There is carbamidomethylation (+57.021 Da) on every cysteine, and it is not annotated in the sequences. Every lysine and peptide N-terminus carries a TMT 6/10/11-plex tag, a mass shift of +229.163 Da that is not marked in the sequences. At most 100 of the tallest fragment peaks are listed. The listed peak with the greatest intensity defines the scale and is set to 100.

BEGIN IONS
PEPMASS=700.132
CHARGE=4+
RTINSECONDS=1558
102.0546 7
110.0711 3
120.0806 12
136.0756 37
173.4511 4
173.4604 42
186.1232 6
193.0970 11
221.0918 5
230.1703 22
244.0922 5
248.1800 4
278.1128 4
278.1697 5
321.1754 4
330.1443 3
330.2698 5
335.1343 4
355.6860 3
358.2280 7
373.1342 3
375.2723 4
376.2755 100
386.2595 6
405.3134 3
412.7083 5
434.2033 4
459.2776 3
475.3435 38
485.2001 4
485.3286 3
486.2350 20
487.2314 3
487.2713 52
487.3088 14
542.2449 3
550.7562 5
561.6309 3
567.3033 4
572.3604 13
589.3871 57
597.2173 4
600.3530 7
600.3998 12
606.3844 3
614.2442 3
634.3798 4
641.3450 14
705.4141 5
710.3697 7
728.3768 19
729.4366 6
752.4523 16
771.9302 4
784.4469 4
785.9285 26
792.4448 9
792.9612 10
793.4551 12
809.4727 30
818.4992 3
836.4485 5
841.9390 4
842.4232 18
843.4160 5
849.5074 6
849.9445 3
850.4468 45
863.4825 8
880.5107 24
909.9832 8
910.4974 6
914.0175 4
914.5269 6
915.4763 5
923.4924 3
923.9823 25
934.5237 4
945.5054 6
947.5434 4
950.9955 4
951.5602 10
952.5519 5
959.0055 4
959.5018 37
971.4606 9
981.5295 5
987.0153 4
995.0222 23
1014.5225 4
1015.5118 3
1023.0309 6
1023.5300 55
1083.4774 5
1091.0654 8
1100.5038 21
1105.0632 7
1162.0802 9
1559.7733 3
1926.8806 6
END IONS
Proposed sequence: QEPGSNEEIKEFAAGYNVK
Estimated confidence: 99%
PTMs: only the fixed ones
Formula: C116[13C]12H200N27[15N]3O39
From protein: Phospholipid hydroperoxide glutathione peroxidase GPX4 (GPX4, P36969)
Peak labels: 376.2755 = y(1)+, 475.3435 = y(2)+, 589.3871 = y(3)+, 752.4523 = y(4)+, 809.4727 = y(5)+, 880.5107 = y(6)+, 792.9612 = y(10)++, 849.5074 = y(11)++, 914.0175 = y(12)++, 358.2280 = b(1)+, 487.2713 = b(2)+, 641.3450 = b(4)+, 728.3768 = b(5)+, 842.4232 = b(6)+, 971.4606 = b(7)+, 1100.5038 = b(8)+, 785.9285 = b(10)++, 850.4468 = b(11)++, 923.9823 = b(12)++, 959.5018 = b(13)++, 995.0222 = b(14)++, 1023.5300 = b(15)++, 1105.0632 = b(16)++, 1162.0802 = b(17)++, 572.3604 = y(3)-NH3+, 792.4448 = y(5)-NH3+, 863.4825 = y(6)-NH3+, 934.5237 = y(7)-NH3+, 784.4469 = y(10)-NH3++, 567.3033 = b(3)-NH3+, 710.3697 = b(5)-H2O+, 1083.4774 = b(8)-NH3+, 841.9390 = b(11)-NH3++, 915.4763 = b(12)-NH3++, 950.9955 = b(13)-NH3++, 1014.5225 = b(15)-H2O++, 459.2776 = a(2)+, 193.0970 = int(GY-CO), 221.0918 = int(GY), 244.0922 = int(NE), 278.1128 = int(YN), 335.1343 = int(GYN), 373.1342 = int(NEE), 434.2033 = int(GYNV), 485.2001 = int(PGSNE), 487.3088 = int(KE), 614.2442 = int(PGSNEE), 634.3798 = int(KEF), 705.4141 = int(KEFA), 729.4366 = int(EEIK), 102.0546 = imm E, 120.0806 = imm F, 136.0756 = imm Y, 230.1703 = tag ion, 914.5269 = y(12)++ iso1

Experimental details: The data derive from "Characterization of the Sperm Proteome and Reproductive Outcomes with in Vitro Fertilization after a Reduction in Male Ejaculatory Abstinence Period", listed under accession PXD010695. Source species: Homo sapiens. Recorded for this sample: material: sperm from semen; clinical group: normal. Protein digestion was performed with trypsin. MS instrument: Orbitrap Fusion | fragmentation: HCD.